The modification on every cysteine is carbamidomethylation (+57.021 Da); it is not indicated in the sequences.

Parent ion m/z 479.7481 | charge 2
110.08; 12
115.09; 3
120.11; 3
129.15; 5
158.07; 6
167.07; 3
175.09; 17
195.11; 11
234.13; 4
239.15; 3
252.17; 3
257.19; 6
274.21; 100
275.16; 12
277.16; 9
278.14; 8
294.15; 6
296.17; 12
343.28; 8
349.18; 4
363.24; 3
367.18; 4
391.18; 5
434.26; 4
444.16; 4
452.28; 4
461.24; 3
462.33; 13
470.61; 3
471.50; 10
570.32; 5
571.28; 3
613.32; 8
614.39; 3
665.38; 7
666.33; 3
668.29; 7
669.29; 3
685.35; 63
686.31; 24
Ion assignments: 274.21: y2, 685.35: b5, 686.31: b5 iso1, 175.09: y1, 277.16: b2-NH3, 343.28: b5 2+, 665.38: y5, 668.29: b5-NH3, 294.15: b2, 158.07: y1-NH3, 257.19: y2-NH3, 570.32: b4, 120.11: imm F, 669.29: b5-NH3 iso1, 666.33: y5 iso1
Top hit: HRFEDVR
Assignment confidence: 0.95
Mods: none; Chemical formula: C41H63N15O12; Precursor error: +3.7 ppm; Matched intensity: 65%; Cleavages seen: 4 of 6; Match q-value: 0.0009; Taxon: Trypanosoma brucei; Measured neutral mass: 957.482 Da; Order not fixed by the main ion series: H1-R2, F3-E4

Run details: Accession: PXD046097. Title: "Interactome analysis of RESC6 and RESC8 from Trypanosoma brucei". The sample material stems from Trypanosoma brucei. Experimental condition: strain: procyclic form 29-13; material: mitochondrial extract; extract: streptavidin pulldown of biotinylated proteins; genotype: RESC6-TurboID, RESC14 RNAi. Proteolytic enzyme: trypsin. The mass spectrometer used was Orbitrap Fusion Lumos, with HCD as the fragmentation method. The fragment scans are low resolution (about ±0.5 m/z).